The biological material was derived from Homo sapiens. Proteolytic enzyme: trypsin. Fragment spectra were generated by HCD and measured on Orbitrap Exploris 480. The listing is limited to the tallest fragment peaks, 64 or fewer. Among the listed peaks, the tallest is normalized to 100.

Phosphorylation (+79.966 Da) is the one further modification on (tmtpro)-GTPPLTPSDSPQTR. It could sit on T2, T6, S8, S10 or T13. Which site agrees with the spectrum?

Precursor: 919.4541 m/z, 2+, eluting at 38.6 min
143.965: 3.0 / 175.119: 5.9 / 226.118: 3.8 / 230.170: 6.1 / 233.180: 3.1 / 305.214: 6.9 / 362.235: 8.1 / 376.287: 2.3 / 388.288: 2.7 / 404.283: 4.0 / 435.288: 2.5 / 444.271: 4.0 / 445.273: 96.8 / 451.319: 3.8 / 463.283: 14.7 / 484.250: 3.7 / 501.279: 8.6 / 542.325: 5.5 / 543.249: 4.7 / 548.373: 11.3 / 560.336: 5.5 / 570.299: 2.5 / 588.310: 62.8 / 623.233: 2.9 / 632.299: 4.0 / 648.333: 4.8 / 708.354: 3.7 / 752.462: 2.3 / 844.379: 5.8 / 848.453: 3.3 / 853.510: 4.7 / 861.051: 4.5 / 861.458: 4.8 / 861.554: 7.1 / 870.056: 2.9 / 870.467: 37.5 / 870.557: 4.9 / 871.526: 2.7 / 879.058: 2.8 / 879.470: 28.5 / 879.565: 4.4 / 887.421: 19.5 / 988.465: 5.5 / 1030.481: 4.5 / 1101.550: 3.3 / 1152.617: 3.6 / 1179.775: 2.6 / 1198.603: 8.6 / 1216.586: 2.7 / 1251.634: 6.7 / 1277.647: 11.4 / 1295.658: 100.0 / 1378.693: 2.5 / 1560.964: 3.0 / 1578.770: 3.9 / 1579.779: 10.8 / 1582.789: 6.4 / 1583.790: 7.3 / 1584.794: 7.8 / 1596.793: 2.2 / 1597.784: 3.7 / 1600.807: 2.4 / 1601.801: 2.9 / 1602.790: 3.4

It is T2, and not T6, that fits y9 at 988.465, y11 at 1198.603 and y12 at 1295.658. The fragment evidence, y8 at 887.421, y11 at 1198.603 and y12 at 1295.658, agrees with T2 but not with S8. ion(s): y5 at 588.310, y8 at 887.421 and y12 at 1295.658 | fits: T2 | does not fit: S10. The location is T2: (tmtpro)-GT(ph)PPLTPSDSPQTR.

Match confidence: almost certain
Explained peaks: 175.119 [y1], 226.118 [int PQ], 305.214 [cleaved tag], 362.235 [b1], 445.273 [b2-H3PO4], 484.250 [y4-NH3], 501.279 [y4], 542.325 [b3-H3PO4], 543.249 [b2], 570.299 [y5-H2O], 588.310 [y5], 648.333 [y12 2+], 752.462 [b5-H3PO4], 853.510 [b6-H3PO4], 870.467 [p-H3PO4 2+], 887.421 [y8], 988.465 [y9], 1101.550 [y10], 1152.617 [b9-H3PO4], 1198.603 [y11], 1277.647 [y12-H2O], 1295.658 [y12], 1378.693 [y13-H3PO4]